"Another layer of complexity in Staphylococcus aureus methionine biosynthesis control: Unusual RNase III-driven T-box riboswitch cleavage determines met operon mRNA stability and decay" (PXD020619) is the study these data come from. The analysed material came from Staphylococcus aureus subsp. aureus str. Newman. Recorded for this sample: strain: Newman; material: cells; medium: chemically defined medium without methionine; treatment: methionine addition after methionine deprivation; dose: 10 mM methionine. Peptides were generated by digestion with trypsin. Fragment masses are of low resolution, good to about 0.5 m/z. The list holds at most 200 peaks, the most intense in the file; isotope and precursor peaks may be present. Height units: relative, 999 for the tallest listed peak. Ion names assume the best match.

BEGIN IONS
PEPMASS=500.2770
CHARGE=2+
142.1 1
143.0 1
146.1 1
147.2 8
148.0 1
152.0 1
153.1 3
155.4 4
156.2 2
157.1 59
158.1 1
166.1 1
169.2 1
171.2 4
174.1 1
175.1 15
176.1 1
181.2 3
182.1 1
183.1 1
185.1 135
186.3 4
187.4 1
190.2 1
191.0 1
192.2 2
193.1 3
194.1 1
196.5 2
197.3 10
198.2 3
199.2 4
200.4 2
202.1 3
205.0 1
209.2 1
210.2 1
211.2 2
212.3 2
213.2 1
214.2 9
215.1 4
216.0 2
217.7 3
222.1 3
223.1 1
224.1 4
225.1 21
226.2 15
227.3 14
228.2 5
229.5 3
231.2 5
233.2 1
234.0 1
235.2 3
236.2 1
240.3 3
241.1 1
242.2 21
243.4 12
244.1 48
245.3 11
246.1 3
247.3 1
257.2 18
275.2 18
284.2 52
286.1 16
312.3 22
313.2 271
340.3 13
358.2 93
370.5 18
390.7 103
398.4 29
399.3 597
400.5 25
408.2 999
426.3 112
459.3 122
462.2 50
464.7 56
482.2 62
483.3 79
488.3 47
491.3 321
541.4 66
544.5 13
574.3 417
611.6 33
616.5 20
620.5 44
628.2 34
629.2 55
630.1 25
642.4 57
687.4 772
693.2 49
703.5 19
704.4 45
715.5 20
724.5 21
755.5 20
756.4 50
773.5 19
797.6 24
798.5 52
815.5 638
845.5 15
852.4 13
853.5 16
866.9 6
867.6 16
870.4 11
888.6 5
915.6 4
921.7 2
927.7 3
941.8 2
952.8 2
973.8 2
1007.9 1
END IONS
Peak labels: y2 +PK at 244.1 | y3 +N at 358.2 | y4 +T at 459.3 | y5 +D at 574.3 | y6 +I at 687.4 | y7 +Q at 815.5 | y7^2 at 408.2 | b2 +AI at 185.1 | b3 +Q at 313.2 | b4 +I at 426.3 | b5 +D at 541.4 | b6 +T at 642.4 | b7 +N at 756.4 | y7-H2O at 797.6 | y7-NH3 at 798.5 | y7-H2O^2 at 399.3 | a4 at 398.4 | precursor-H2O^2 at 491.3
First choice: AIQIDTNPK, 99%
Chemical formula: C43H74N12O15; Calculated mass: 998.5397 Da; Explained intensity: 78%; Bonds covered: 6 of 8; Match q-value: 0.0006; Taxon: Staphylococcus aureus; Precursor neutral mass: 998.539 Da; Stretches of unproven order: A1-I2, P8-K9